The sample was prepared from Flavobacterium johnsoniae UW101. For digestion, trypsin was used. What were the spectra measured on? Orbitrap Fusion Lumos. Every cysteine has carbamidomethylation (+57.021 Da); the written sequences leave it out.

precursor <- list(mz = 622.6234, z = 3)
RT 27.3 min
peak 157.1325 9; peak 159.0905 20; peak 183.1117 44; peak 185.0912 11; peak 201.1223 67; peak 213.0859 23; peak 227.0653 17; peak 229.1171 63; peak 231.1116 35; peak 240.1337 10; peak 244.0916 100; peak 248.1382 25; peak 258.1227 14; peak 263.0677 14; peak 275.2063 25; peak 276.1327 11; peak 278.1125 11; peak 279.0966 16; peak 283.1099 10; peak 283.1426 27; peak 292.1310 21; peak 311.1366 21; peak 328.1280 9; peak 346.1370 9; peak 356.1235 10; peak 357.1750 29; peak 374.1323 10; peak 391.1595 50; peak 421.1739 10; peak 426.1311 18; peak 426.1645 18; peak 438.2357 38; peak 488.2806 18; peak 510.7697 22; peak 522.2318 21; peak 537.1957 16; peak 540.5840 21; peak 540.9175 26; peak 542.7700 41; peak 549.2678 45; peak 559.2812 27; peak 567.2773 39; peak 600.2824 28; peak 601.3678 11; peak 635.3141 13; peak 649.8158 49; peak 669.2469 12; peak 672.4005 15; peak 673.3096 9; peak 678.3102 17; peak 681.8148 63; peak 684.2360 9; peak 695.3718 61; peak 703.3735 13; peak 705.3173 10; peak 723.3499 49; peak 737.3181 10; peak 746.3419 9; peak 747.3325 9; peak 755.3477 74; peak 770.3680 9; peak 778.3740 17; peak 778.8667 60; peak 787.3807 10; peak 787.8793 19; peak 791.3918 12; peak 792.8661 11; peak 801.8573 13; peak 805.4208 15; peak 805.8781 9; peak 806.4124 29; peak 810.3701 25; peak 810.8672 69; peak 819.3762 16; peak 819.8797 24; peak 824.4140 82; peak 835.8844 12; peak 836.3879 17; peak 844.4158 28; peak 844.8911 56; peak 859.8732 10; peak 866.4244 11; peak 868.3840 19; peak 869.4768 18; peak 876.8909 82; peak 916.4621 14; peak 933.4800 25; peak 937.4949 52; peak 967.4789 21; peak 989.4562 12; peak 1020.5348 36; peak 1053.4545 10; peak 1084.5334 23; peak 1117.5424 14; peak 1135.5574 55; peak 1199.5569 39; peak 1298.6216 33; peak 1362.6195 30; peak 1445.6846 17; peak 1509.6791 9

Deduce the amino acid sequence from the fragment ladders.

The precursor, m/z 622.6234 with charge state 3+, has neutral mass 1864.848 Da.

The y series is read from the C-terminus and starts from water plus a proton (19.018):
y2 275.2063: +256.1885 = tentatively K + K
y3 438.2357: +163.0294 = M(+31.99)
y4 567.2773: +129.0416 = E
y5 695.3718: +128.0945 = K
y6 824.4140: +129.0422 = E
y7 937.4949: +113.0809 = L/I
y8 1084.5334: +147.0385 = M(+15.99)
y9 1199.5569: +115.0235 = D
y10 1362.6195: +163.0626 = Y
y11 1509.6791: +147.0596 = F
Intact peptide (MH+) less the final y ion: 356.18 = an unresolved gap

b ladder, read from the N-terminal end, beginning with a proton (1.007):
b2 229.1171: +228.1098 = maybe D + L/I, or E + V, or M + P; order not shown
b3 357.1750: +128.0579 = Q

Partial sequence: <228.1098>QFYDM[Oxidation]LEKEM[Dioxidation]<256.1885>. Leu and Ile weigh the same, so both are written L.

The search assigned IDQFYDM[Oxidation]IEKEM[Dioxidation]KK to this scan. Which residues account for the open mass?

228.1098: ID, 228.111 by calculation
256.1885: KK, 256.190 by calculation
Whole peptide: calculated 1864.859 Da, measured 1864.848.

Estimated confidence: 85%
Peak assignments: 275.21 y2; 438.24 y3; 567.28 y4; 695.37 y5; 824.41 y6; 937.49 y7; 1084.53 y8; 542.77 y8 2+; 1199.56 y9; 600.28 y9 2+; 1362.62 y10; 681.81 y10 2+; 1509.68 y11; 755.35 y11 2+; 819.38 y12 2+; 876.89 y13 2+; 229.12 b2; 357.18 b3; 549.27 y4-H2O; 1020.53 y8-CH4SO; 510.77 y8-CH4SO 2+; 1135.56 y9-CH4SO; 1298.62 y10-CH4SO; 649.82 y10-CH4SO 2+; 1445.68 y11-CH4SO; 723.35 y11-CH4SO 2+; 746.34 y11-H2O 2+; 787.38 y12-CH4SO 2+; 810.37 y12-H2O 2+; 810.87 y12-NH3 2+; 844.89 y13-CH4SO 2+; 868.38 y13-NH3 2+; 201.12 a2; 244.09 DQ internal; 248.14 QF-CO internal; 263.07 DM[Oxidation] internal; 276.13 QF internal; 279.10 YD internal; 283.14 FY-CO internal; 292.13 M[Dioxidation]K internal; 311.14 FY internal; 391.16 DQF internal; 421.17 KEM[Dioxidation] internal; 426.13 YDM[Oxidation] internal; 426.16 FYD internal; 787.88 y12-CH4SO 2+ isotope; 819.88 y12 2+ isotope